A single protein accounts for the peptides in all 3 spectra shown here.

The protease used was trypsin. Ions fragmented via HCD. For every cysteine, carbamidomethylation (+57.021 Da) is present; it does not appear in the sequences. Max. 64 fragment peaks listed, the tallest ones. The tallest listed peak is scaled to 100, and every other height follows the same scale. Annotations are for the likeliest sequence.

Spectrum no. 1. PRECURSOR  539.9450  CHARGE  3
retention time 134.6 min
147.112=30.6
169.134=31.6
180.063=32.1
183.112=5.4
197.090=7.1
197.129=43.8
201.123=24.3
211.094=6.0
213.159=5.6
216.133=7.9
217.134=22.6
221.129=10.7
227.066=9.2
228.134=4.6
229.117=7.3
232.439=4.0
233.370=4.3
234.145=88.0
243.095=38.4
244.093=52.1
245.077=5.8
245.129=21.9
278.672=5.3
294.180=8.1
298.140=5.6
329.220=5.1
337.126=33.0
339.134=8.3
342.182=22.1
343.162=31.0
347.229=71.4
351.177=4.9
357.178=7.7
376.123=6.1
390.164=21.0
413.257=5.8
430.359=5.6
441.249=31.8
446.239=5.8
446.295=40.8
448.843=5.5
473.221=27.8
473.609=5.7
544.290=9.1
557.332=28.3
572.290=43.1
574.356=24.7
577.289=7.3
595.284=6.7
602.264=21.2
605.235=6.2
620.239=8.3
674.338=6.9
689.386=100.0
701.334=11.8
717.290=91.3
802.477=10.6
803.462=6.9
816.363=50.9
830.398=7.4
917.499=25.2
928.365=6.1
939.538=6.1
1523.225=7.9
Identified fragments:
147.112	y1+ +K
234.145	y2+ +S
347.229	y3+ +L
446.295	y4+ +V
574.356	y5+ +Q
689.386	y6+ +D
802.477	y7+ +L
917.499	y8+ +D
197.129	b2+ +VP
294.180	b3+ +P
441.249	b4+ +F
572.290	b5+ +M
701.334	b6+ +E
816.363	b7+ +D
216.133	y2-H2O+
329.220	y3-H2O+
557.332	y5-NH3+
278.672	y5-H2O++
169.134	a2+
413.257	a4+
183.112	internal LS-H2O
201.123	internal LS
213.159	internal VL
217.134	internal PF-CO
227.066	internal ED-H2O
228.134	internal QV
229.117	internal DL
244.093	internal DQ
245.077	internal ED
245.129	internal PF
342.182	internal PPF
343.162	internal DQV
357.178	internal LDQ
473.221	internal PPFM
602.264	internal PPFME
620.239	internal PFMED
717.290	internal PPFMED
Peptide matches: {"VPPFMEDLDQVLSK": "99%"}

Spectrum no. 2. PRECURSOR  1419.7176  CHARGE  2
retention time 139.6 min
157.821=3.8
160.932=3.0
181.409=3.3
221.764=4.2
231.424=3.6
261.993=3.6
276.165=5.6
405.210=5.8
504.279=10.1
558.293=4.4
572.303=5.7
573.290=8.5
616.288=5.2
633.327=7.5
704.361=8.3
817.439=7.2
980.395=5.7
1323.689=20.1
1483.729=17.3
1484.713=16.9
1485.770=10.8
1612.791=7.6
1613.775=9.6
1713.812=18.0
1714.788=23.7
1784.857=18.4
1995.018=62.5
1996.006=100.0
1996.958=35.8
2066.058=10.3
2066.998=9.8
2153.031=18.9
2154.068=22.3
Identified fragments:
276.165	y2+ +TR
405.210	y3+ +E
504.279	y4+ +V
633.327	y5+ +E
704.361	y6+ +A
817.439	y7+ +L
1323.689	y11+
1483.729	y12+ +C
1713.812	y14+ +TE
1784.857	y15+ +A
1995.018	y17+ +PL
2066.058	y18+ +A
2153.031	y19+ +S
573.290	b6+
1612.791	b16+
616.288	y5-NH3+
1996.006	y17+ M+1
Peptide matches: {"VLDSTGLSAPLATECPFYVLAEVETR": "99%"}

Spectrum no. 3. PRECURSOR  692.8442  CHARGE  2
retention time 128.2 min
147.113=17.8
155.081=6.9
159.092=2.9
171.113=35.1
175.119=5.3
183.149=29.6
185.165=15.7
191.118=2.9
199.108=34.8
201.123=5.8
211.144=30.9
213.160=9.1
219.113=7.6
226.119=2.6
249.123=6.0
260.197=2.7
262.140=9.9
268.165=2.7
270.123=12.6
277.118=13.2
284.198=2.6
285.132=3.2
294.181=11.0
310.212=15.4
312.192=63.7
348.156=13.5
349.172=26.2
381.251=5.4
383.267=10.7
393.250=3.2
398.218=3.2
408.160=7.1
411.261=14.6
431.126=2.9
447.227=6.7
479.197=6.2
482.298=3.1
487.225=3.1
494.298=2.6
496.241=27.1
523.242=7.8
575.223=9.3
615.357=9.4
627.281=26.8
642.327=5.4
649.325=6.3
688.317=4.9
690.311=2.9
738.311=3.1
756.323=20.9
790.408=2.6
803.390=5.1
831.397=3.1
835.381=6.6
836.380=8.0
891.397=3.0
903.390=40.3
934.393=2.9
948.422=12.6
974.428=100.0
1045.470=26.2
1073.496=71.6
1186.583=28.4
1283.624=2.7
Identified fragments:
147.113	y1+ +K
262.140	y2+ +D
349.172	y3+ +S
496.241	y4+ +F
627.281	y5+ +M
756.323	y6+ +E
903.390	y7+ +F
974.428	y8+ +A
1073.496	y9+ +V
1186.583	y10+ +L
1283.624	y11+ +P
642.327	y11++
199.108	b2+ +TP
312.192	b3+ +L
411.261	b4+ +V
482.298	b5+ +A
738.311	y6-H2O+
294.181	b3-H2O+
393.250	b4-H2O+
171.113	a2+
284.198	a3+
383.267	a4+
183.149	internal PL-CO
185.165	internal LV-CO
191.118	internal AF-CO
211.144	internal PL
213.160	internal LV
219.113	internal AF
249.123	internal FE-CO
277.118	internal FE
310.212	internal PLV
348.156	internal AFE
381.251	internal PLVA
408.160	internal FEM
447.227	internal VAFE
479.197	internal AFEM
Peptide matches: {"TPLVAFEMFSDK": "99%"}

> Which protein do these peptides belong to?
FAD-binding oxidoreductase (B9G79_04805, A0A1Z3N646, Bdellovibrio bacteriovorus).

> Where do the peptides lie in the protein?
TPLVAFEMFSDK (243-254), VLDSTGLSAPLATECPFYVLAEVETR (259-284), VPPFMEDLDQVLSK (348-361).

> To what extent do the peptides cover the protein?
11% of the sequence (52 out of 461 residues).